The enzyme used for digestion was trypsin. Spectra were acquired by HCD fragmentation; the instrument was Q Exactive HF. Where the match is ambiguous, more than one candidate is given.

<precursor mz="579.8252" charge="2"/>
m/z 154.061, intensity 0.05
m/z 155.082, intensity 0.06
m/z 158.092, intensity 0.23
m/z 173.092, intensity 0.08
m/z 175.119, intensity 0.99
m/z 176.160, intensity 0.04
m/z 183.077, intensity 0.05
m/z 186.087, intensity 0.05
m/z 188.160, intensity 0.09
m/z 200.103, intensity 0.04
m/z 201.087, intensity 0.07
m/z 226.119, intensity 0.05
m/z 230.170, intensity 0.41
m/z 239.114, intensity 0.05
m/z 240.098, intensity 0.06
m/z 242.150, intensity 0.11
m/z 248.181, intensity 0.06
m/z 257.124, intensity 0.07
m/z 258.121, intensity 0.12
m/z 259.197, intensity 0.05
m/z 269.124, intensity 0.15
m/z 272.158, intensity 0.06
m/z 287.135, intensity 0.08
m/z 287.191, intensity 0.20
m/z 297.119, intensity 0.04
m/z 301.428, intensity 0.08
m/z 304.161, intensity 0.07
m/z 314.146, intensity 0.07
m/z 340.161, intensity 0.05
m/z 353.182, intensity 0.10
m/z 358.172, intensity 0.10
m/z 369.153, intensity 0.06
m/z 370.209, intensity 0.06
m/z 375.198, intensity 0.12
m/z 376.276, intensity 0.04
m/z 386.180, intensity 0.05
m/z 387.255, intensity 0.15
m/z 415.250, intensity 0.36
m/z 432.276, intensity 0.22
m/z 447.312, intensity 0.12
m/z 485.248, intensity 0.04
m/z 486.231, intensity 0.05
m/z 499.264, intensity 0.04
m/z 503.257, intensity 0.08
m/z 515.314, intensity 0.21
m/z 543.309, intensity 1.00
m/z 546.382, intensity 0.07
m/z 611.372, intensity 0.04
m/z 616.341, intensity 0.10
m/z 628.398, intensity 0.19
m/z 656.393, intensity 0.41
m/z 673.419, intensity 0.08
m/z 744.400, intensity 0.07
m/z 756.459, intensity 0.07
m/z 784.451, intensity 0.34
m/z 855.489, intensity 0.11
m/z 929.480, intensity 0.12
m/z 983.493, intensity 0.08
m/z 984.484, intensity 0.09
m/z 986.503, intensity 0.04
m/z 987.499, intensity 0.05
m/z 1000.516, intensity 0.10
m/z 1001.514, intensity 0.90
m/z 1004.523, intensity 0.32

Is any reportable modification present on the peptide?
Yes: a TMT 6/10/11-plex tag on the N-terminus.

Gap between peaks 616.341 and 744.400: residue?
The peaks are 128.059 apart, matching glutamine (Q) with residue mass 128.059.

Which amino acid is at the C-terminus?
Arginine [R].

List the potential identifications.
(tmt)-GQQLQAER
Certainty: near certain, 99%

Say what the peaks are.
b3 = 543.309, y1 = 175.119, b4 = 656.393, whole tag = 230.170, b2 = 415.250, b5 = 784.451, y1-NH3 = 158.092, a3 = 515.314, b1 = 287.191, a4 = 628.398, a2 = 387.255, y3 = 375.198, QL internal = 242.150, b6 = 855.489, y5 = 616.341, y3-NH3 = 358.172, y4 = 503.257, y2-NH3 = 287.135, AE-CO internal = 173.092, QQ internal = 257.124, y2 = 304.161, a5 = 756.459, AE internal = 201.087, y6 = 744.400, QQL internal = 370.209, y4-NH3 = 486.231, a1 = 259.197, AE-H2O internal = 183.077, y4-H2O = 485.248, QA internal = 200.103